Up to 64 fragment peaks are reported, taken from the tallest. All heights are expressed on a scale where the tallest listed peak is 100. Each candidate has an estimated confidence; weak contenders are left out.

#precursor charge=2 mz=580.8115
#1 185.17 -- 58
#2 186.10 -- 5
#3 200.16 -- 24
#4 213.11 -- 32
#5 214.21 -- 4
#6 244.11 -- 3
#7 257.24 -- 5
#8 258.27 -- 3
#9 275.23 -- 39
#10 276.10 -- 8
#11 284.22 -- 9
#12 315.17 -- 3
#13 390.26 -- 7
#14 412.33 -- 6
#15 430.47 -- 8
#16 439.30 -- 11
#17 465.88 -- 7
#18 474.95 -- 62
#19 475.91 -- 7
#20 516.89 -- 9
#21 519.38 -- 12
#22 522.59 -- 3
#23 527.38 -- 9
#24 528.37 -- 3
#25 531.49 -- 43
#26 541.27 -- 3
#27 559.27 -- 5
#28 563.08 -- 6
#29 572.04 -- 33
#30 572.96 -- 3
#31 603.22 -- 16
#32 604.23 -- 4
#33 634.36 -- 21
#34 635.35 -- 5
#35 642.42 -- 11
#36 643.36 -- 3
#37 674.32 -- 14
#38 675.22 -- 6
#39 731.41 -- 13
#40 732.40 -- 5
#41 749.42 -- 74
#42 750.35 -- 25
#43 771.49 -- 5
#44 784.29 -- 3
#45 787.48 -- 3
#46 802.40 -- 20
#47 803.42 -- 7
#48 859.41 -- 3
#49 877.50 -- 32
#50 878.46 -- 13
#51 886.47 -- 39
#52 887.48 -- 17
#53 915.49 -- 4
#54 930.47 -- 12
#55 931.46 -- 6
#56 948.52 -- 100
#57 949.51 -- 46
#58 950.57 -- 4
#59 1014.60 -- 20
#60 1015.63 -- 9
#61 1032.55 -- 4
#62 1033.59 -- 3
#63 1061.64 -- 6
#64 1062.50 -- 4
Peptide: VIAKN(deam)DEDKK
Assignment confidence: almost certain
Elemental formula: C49H85N13O19
Monoisotopic mass: 1159.6085 Da
Mass error: -0.0 ppm
Explained intensity: 80%
Fragment matches: 275.23 y2+; 390.26 y3+; 519.38 y4+; 634.36 y5+; 749.42 y6+; 877.50 y7+; 439.30 y7++; 948.52 y8+; 474.95 y8++; 1061.64 y9+; 531.49 y9++; 213.11 b2+; 284.22 b3+; 412.33 b4+; 527.38 b5+; 642.42 b6+; 771.49 b7+; 886.47 b8+; 1014.60 b9+; 257.24 y2-H2O+; 731.41 y6-H2O+; 859.41 y7-H2O+; 930.47 y8-H2O+; 185.17 a2+; 572.04 prec-H2O++; 528.37 b5+ iso1; 635.35 y5+ iso1; 643.36 b6+ iso1; 750.35 y6+ iso1; 878.46 y7+ iso1; 887.48 b8+ iso1; 949.51 y8+ iso1; 1015.63 b9+ iso1; 1062.50 y9+ iso1

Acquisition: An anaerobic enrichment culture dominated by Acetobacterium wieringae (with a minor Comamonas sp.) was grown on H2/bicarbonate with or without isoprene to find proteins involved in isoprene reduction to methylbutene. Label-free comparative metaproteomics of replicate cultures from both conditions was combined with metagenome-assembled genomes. The sample: organism: enrichment culture (Acetobacterium wieringae and Comamonas sp.); material: cells; medium: H2/bicarbonate minimal medium; treatment: no isoprene; time: 10 days. The proteins had been digested by trypsin. Peptides were fragmented with HCD and the spectra were recorded on Orbitrap Fusion Lumos. The fragment scans are low resolution (about ±0.5 m/z).